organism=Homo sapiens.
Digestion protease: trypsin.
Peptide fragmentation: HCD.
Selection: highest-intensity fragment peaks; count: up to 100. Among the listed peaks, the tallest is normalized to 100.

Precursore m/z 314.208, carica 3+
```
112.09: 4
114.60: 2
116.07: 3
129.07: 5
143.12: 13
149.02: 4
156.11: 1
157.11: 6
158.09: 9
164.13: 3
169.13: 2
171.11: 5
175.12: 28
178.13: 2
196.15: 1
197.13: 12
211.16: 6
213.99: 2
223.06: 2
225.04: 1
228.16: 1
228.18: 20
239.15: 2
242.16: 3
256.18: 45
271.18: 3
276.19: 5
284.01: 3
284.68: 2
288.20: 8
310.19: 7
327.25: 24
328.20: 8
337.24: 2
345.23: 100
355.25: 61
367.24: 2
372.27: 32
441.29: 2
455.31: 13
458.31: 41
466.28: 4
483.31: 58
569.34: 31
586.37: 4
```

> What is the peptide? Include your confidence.
RVVQIGIR
Conf.: confident, 99%

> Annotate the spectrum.
y3 = 345.23; b3 = 355.25; b4 = 483.31; b2 = 256.18; y4 = 458.31; y5-NH3 = 569.34; y1 = 175.12; a3 = 327.25; a2 = 228.18; a4 = 455.31; int(IG-CO) = 143.12; y1-NH3 = 158.09; y3-NH3 = 328.20; y2 = 288.20; y1-H2O = 157.11; int(IG) = 171.11; y5 = 586.37; R-NH3 immonium = 112.09; b4-NH3 = 466.28; y2-NH3 = 271.18; b4^2 = 242.16; b2-NH3 = 239.15; b3^2 = 178.13; y4-NH3 = 441.29; b3-H2O = 337.24

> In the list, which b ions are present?
b2, b3 and b4.